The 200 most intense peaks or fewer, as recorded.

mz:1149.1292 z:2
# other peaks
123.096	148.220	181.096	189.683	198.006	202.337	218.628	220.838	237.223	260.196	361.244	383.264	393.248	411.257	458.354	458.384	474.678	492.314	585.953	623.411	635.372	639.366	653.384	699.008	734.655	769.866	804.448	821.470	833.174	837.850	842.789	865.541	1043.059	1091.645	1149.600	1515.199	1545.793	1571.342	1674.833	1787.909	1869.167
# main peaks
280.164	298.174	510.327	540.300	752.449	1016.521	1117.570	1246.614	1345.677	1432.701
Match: VLPTVIEISVETPDESQVTLK
How sure: confident, 99%
Modified residues: none
Chemical formula: C102H173N23O36
Calculated mass: 2296.2414 Da
Mass error: +1.1 ppm
Intensity explained: 77%
Bond coverage: 13 of 20
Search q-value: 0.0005
Measured neutral mass: 2296.244 Da
Residues whose order the peaks leave open: V1-L2, P3-T4, P13-D14, E15-V18, L20-K21
Peaks accounted for:
mz,ion
260.196,y2
280.164,PTV-H2O internal
298.174,PTV internal
361.244,y3
383.264,a4
393.248,b4-H2O
411.257,b4
492.314,b5-H2O
510.327,b5
540.300,PTVIE internal
623.411,b6
653.384,PTVIEI internal
752.449,b7
804.448,y7
865.541,b8
1016.521,y9
1043.059,y19^2
1117.570,y10
1246.614,y11
1345.677,y12
1432.701,y13
1545.793,y14
1674.833,y15
1787.909,y16

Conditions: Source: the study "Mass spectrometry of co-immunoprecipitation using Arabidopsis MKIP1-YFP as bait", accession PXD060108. This one is from Arabidopsis thaliana. Recorded for this sample: strain: Col-0; extract: anti-YFP co-immunoprecipitate. The digest was prepared with trypsin. The data come from Q Exactive. Processing: isotope clusters collapsed and converted to charge 1; other peaks left as measured.